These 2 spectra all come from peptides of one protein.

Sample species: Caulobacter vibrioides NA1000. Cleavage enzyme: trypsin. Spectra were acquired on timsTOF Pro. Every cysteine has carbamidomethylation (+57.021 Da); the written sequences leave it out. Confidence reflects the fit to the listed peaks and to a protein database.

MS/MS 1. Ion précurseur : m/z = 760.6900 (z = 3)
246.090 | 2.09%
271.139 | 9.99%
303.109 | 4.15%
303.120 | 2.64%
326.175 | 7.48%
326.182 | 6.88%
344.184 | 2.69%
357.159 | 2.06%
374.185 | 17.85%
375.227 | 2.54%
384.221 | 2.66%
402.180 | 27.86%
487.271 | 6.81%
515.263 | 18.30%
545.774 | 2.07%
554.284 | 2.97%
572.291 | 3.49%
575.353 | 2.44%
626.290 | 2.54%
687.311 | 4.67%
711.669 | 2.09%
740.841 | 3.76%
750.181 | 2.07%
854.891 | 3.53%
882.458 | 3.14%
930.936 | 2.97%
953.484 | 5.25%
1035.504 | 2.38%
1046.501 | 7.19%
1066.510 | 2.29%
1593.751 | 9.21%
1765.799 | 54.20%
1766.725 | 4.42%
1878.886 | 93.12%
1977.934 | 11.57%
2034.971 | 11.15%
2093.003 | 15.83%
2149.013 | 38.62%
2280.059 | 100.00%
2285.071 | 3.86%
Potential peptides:
* MGGGVIGDLETCHAFCSILSR	99%
Fragment annotation: 2280.059 [prec], 1878.886 [y16], 1765.799 [y15], 2149.013 [y20], 402.180 [b5], 515.263 [b6], 374.185 [a5], 1977.934 [y17], 2034.971 [y18], 271.139 [int. GGGV], 1593.751 [y13], 1046.501 [y19 2+], 487.271 [a6], 953.484 [y8], 687.311 [b8], 303.109 [b4], 740.841 [y12 2+], 854.891 [y14 2+], 572.291 [b7], 882.458 [y7], 930.936 [y16-H2O 2+], 344.184 [int. LET], 575.353 [y5], 1066.510 [y20-NH3 2+], 246.090 [b3], 545.774 [y9 2+]

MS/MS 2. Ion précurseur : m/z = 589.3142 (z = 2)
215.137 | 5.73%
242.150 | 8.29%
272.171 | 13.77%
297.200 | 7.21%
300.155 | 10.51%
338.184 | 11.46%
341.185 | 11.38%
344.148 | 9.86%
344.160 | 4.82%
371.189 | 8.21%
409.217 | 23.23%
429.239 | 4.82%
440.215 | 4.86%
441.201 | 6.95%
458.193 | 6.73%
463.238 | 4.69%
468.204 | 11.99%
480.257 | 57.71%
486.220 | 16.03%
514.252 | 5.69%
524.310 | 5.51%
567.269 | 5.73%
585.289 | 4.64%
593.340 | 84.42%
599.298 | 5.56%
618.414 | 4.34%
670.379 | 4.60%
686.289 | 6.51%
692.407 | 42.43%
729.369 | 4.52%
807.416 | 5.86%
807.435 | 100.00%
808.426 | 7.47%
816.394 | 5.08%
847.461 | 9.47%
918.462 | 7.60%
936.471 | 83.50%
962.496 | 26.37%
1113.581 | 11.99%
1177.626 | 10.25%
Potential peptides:
* AGLEDVLAAYR	99%
Fragment annotation: 807.435 [y7], 593.340 [y5], 936.471 [y8], 480.257 [y4], 692.407 [y6], 409.217 [y3], 486.220 [b5], 468.204 [b5-H2O], 338.184 [y2], 300.155 [int. GLE], 1177.626 [prec], 242.150 [b3], 371.189 [b4], 918.462 [y8-H2O], 567.269 [b6-H2O], 585.289 [b6]

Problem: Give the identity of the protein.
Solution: Acetyl esterase (CCNA_00810, A0A0H3C6L6).

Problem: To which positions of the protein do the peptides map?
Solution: MGGGVIGDLETCHAFCSILSR (150-170), AGLEDVLAAYR (191-201).

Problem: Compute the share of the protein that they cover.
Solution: Coverage = 32/380 residues = 8%.